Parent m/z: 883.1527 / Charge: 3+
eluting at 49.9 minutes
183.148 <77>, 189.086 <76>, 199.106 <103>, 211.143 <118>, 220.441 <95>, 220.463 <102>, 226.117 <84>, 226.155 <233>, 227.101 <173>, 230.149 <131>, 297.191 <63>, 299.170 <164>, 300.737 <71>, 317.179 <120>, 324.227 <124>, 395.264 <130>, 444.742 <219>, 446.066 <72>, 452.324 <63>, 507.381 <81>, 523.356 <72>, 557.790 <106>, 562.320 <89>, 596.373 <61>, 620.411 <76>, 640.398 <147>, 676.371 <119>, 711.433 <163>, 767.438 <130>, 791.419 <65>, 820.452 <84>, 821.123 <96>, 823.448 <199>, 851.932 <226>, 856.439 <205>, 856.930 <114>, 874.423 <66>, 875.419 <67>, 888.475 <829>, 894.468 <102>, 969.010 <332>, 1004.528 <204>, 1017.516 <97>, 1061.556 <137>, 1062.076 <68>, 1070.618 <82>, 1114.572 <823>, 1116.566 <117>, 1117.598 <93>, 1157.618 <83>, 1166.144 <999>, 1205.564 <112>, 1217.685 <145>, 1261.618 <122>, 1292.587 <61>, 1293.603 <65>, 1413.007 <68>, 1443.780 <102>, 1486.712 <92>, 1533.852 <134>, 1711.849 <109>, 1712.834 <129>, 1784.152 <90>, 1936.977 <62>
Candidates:
1) STKPLLAPKPQGPAFPEPGTATGSGIK 0.90
Elemental formula: C120H195N31O36
Calculated monoisotopic mass: 2646.4381 Da
Mass error: -0.7 ppm
Share of listed intensity explained: 71%
Protein: Docking protein 1 (DOK1, Q99704)
Location: 416-442
Residues the ladder does not order: S1-T2, P8-K9, P10-A14, G19-A21, T22-K27
Explained peaks: internal PL-CO at 183.148, b2 at 189.086, b4-NH3(2+) at 199.106, internal PL at 211.143, internal PQ at 226.117, internal KP at 226.155, internal PE at 227.101, internal TK at 230.149, internal APK at 297.191, b3-H2O at 299.170, b3 at 317.179, internal PLL at 324.227, internal PLLA at 395.264, y10(2+) at 444.742, internal KPLL at 452.324, y12(2+) at 557.790, y6 at 562.320, internal PLLAPK at 620.411, b6 at 640.398, b7 at 711.433, b15(2+) at 767.438, y9 at 791.419, y25(3+) at 820.452, y18(2+) at 856.439, y10 at 888.475, y20(2+) at 969.010, y21(2+) at 1004.528, y11 at 1017.516, y12 at 1114.572, y23(2+) at 1117.598, b24-NH3(2+) at 1157.618, y24(2+) at 1166.144, y13 at 1261.618, b15 at 1533.852, y18 at 1711.849, y20 at 1936.977

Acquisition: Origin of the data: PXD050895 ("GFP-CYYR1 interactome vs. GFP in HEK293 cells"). Sample organism: Homo sapiens. The sample: strain: HEK293; material: cell lysate; extract: GFP-Trap affinity pull-down. Proteolytic enzyme: trypsin. For these measurements the instrument was Q Exactive HF-X and fragmentation was done by HCD.